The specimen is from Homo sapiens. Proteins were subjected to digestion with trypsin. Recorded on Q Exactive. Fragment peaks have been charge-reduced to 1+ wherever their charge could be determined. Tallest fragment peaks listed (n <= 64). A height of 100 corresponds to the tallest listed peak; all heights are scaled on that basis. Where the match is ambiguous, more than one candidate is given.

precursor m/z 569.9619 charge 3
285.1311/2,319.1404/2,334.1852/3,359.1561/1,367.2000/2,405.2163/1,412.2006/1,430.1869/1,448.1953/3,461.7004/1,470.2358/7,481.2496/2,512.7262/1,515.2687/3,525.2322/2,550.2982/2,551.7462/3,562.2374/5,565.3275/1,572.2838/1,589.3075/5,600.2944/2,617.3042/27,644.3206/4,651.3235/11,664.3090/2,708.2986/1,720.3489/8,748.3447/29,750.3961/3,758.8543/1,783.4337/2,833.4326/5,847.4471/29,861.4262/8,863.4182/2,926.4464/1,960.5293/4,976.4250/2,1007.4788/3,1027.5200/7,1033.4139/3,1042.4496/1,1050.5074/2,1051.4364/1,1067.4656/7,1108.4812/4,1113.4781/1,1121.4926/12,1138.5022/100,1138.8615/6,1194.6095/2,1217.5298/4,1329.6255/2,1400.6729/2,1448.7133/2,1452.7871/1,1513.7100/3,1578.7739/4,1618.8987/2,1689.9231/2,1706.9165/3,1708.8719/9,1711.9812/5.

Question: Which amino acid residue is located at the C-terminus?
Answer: Lysine, K.

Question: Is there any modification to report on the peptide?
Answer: Negative.

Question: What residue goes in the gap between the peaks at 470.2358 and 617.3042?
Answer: The gap is 147.0684, which matches phenylalanine (F), residue mass 147.0684.

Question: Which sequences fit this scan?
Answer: SRPEFMLPVHFYGK
Match confidence: firm, 99%

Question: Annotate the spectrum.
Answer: 334.1852 [internal PVH] | 367.2000 [y3] | 448.1953 [internal HFY] | 470.2358 [b4] | 589.3075 [a5] | 617.3042 [b5] | 644.3206 [internal PVHFY] | 651.3235 [y5] | 720.3489 [a6] | 748.3447 [b6] | 750.3961 [y6] | 833.4326 [a7] | 847.4471 [y7] | 861.4262 [b7] | 960.5293 [y8] | 1194.6095 [b10]

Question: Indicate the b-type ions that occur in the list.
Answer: b4, b5, b6, b7 and b10.

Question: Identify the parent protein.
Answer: Glycogen phosphorylase, liver form (PYGL, P06737), residues 193 to 206.